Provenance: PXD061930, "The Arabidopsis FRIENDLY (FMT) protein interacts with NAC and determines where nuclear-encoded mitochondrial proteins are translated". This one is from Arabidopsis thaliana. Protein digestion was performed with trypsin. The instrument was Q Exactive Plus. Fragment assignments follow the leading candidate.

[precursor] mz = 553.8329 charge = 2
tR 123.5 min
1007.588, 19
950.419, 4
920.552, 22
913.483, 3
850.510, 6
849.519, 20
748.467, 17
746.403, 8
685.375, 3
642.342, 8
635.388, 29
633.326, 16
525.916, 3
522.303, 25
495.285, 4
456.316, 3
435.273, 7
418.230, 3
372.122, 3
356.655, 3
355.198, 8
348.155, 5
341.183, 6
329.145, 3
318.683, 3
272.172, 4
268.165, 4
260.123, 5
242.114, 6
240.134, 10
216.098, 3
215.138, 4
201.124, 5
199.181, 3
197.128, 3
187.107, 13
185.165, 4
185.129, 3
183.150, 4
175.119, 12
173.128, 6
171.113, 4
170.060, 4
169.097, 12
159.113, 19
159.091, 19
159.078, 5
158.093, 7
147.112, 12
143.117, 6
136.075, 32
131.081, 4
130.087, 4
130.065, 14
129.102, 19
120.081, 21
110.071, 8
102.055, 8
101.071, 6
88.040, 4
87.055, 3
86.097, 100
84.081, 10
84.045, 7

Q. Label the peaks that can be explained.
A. 175.119 -> y1 | 435.273 -> y3 | 522.303 -> y4 | 635.388 -> y5 | 748.467 -> y6 | 849.519 -> y7 | 920.552 -> y8 | 1007.588 -> y9 | 187.107 -> b2 | 158.093 -> y1-NH3 | 169.097 -> b2-H2O | 240.134 -> b3-H2O | 341.183 -> b4-H2O | 159.113 -> a2 | 131.081 -> internal-SA-CO | 159.078 -> internal-SA | 173.128 -> internal-LS-CO | 197.128 -> internal-TL-H2O | 201.124 -> internal-LS | 215.138 -> internal-TL | 242.114 -> internal-SAT-H2O | 260.123 -> internal-SAT | 86.097 -> L/I immonium | 120.081 -> F immonium

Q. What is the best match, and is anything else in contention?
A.
1) VSATLLSFIR (99%)

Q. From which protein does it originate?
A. Formin-like protein 16 (FH16, Q9FF15), residues 534 to 543; number of other genes with the same peptide: 4.

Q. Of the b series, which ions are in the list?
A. b2.

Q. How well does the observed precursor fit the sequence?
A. The calculated m/z comes out at 553.8320, for an error of +1.5 ppm.

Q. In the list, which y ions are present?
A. y1, y3, y4, y5, y6, y7, y8 and y9.